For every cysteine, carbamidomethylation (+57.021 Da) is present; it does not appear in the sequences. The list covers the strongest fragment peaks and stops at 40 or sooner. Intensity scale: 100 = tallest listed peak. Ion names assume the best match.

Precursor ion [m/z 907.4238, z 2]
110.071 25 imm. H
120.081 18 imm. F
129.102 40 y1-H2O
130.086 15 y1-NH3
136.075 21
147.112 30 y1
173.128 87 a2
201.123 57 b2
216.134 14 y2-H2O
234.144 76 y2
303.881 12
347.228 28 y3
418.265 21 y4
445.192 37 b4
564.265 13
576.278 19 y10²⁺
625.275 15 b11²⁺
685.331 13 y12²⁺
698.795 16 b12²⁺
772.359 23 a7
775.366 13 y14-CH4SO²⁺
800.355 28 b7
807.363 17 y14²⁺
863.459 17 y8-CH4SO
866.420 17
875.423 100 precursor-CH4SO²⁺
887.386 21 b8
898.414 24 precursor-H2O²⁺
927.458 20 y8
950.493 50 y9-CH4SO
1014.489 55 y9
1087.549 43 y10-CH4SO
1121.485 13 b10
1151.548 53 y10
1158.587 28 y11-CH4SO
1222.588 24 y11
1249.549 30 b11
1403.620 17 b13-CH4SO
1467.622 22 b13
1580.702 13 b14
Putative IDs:
  SIEDFAHSSFQM(ox)ALSK - 0.99
Molecular formula: C79H120N20O27S
Mass error: -1.2 ppm
Bond coverage: 12 of 15
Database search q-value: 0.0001
Residues whose order the peaks leave open: S1-I2, E3-D4, S9-F10

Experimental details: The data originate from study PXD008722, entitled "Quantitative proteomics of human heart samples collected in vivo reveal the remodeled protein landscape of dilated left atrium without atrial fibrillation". Sample species: Homo sapiens. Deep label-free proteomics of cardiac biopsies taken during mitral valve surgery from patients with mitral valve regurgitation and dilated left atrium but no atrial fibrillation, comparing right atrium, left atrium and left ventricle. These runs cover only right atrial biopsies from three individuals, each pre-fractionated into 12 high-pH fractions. Conditions of this sample: material: right atrium biopsy; clinical group: mitral valve regurgitation; fraction: 2. Digestion protease: trypsin. Run on Q Exactive, fragmented with HCD.